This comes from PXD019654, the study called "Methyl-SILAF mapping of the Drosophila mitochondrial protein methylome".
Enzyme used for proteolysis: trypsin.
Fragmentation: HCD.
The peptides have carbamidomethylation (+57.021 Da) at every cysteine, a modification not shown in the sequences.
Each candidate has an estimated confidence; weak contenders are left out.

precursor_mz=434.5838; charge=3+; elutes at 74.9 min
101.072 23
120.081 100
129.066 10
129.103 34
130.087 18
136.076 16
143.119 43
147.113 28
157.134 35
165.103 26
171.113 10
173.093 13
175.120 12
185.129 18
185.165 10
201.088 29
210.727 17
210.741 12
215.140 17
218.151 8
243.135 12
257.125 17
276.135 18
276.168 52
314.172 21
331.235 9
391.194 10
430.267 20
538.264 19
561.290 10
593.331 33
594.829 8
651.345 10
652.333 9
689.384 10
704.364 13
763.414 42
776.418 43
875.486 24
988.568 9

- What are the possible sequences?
  LAELVSKDDLAK
Confidence: 99%

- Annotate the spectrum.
  y1: 147.113
y2: 218.151
y3: 331.235
y5: 561.290
y6: 689.384
y7: 776.418
y8: 875.486
y9: 988.568
y11(2+): 594.829
b2: 185.129
b3: 314.172
y1-H2O: 129.103
y1-NH3: 130.087
a2: 157.134

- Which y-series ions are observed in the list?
  y1, y2, y3, y5, y6, y7, y8, y9 and y11.